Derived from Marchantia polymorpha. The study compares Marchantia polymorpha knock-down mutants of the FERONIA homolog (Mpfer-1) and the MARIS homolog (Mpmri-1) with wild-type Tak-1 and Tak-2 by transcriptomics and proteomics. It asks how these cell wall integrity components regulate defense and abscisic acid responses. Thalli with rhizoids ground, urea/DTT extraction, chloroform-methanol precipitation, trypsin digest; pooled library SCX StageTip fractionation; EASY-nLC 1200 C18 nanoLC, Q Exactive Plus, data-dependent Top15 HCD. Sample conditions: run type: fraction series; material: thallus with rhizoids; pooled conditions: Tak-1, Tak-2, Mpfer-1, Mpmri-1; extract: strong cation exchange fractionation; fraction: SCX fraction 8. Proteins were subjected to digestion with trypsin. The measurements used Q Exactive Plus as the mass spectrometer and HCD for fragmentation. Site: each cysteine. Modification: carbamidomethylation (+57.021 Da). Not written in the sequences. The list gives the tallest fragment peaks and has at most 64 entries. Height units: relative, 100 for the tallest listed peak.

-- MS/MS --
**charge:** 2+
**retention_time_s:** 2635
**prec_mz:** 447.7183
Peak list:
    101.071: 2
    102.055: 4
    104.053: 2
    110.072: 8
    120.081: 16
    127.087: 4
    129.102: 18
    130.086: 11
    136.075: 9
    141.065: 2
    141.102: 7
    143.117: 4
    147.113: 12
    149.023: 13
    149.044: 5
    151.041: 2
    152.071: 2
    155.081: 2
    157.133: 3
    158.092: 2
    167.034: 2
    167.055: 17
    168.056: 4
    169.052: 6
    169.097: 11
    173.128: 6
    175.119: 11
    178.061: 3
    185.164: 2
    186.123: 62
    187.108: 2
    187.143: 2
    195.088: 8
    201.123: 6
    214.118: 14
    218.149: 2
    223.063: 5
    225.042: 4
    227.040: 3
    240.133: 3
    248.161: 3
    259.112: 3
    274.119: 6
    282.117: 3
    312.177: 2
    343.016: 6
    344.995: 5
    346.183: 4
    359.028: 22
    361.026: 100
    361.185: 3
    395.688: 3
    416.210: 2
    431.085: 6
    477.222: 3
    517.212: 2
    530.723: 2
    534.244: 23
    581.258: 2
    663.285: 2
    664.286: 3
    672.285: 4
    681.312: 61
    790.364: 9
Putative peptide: NVFGMGNR, probability 95%
PTMs: none
Monoisotopic mass: 893.4178 Da
Explained intensity: 36%
Bonds covered: 5 of 7
Protein: Uncharacterized protein (AXG93_1712s1150, A0A176VYW6)
Species: Marchantia polymorpha
Precursor neutral mass: 893.422 Da
Order not fixed by the main ion series: N1-V2, G6-N7
Assignments: 104.053: immonium M, 120.081: immonium F, 158.092: y(1)-NH3, 175.119: y(1), 186.123: a(2), 214.118: b(2), 259.112: y(5)-NH3^2, 346.183: y(3), 361.185: b(3), 477.222: y(4), 517.212: y(5)-NH3, 534.244: y(5), 664.286: y(6)-NH3, 681.312: y(6)